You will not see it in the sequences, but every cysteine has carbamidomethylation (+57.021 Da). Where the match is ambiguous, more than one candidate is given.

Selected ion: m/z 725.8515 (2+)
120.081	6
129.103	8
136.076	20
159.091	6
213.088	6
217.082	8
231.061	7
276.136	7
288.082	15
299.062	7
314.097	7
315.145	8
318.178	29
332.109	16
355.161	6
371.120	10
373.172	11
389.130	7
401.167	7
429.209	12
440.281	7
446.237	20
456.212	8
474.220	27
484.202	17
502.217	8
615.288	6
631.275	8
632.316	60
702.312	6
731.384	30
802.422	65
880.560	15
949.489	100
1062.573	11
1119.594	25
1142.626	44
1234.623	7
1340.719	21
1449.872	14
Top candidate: TN(+0.98)DGLFAVWQGNK
Confidence: 0.98
Competing matches: -
PTMs: deamidation on N2; Mass error: -0.3 ppm; Matched intensity: 76%; Cleavages seen: 9 of 12; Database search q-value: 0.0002; Organism: Trichoplusia ni; Neutral mass: 1449.688 Da; Order not shown by the fragments: T1-N2, G11-K13
Ion assignments: 318.178 (y3); 446.237 (y4); 632.316 (y5); 731.384 (y6); 802.422 (y7); 949.489 (y8); 1062.573 (y9); 1119.594 (y10); 1234.623 (y11); 217.082 (b2); 332.109 (b3); 389.130 (b4); 502.217 (b5); 129.103 (y1-H2O); 429.209 (y4-NH3); 615.288 (y5-NH3); 314.097 (b3-H2O); 371.120 (b4-H2O); 484.202 (b5-H2O); 631.275 (b6-H2O); 702.312 (b7-H2O); 474.220 (a5); 231.061 (N(+0.98)D internal); 288.082 (N(+0.98)DG internal); 315.145 (WQ internal); 401.167 (N(+0.98)DGL internal); 120.081 (Imm-F); 159.091 (Imm-W)

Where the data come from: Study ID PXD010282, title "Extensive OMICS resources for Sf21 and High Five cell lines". Species in the dataset: Spodoptera frugiperda and Trichoplusia ni. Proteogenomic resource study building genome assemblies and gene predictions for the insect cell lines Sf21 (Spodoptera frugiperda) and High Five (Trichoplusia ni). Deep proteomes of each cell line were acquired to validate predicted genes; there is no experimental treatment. Sample conditions: strain: High Five; material: cells; extract: tryptic peptides, high pH reversed-phase prefractionated; method: MaxQuant Andromeda peak list, HCD FTMS. Proteins were proteolysed with trypsin. Processing: isotope clusters collapsed and converted to charge 1; other peaks left as measured.